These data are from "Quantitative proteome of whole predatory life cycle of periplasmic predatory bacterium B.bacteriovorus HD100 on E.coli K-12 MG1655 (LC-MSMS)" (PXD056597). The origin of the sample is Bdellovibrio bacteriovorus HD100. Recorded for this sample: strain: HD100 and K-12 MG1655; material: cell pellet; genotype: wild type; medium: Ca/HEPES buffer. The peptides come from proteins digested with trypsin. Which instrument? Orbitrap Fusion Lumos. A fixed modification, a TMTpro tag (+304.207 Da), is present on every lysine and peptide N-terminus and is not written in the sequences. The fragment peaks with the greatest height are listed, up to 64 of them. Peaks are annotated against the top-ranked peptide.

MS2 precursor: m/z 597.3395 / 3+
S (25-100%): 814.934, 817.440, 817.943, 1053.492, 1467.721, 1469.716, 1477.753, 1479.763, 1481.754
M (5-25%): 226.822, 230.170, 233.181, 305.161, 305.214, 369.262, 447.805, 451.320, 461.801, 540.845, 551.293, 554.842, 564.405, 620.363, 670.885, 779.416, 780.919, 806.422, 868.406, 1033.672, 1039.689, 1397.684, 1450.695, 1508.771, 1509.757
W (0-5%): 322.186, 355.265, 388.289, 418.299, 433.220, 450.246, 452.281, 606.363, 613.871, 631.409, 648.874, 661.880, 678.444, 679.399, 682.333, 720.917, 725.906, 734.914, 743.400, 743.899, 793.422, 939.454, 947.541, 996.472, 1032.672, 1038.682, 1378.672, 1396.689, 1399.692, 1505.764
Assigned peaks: {"y2": 322.19, "y3": 450.25, "y4": 551.29, "y5": 682.33, "y6": 868.41, "y7": 939.45, "y8": 996.47, "y9": 1053.49, "b1^2+": 369.26, "b4^2+": 461.80, "b5^2+": 554.84, "b6^2+": 620.36, "b7^2+": 670.89, "b8^2+": 734.91, "y2-NH3": 305.16, "y3-NH3": 433.22, "b7-H2O^2+": 661.88, "b8-H2O^2+": 725.91, "whole tag": 305.21}
First choice: KGGAWMTQFR
P(correct): 99%
Modifications: only the fixed ones
Molecular formula: C69[13C]14H130N18[15N]4O19S
Calculated monoisotopic mass: 1788.9954 Da
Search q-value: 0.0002
Source protein: Peptidyl-dipeptidase (dcp, Q6MII6)
Protein positions: 421-430
Protein's organism: Bdellovibrio bacteriovorus
Precursor neutral mass: 1788.997 Da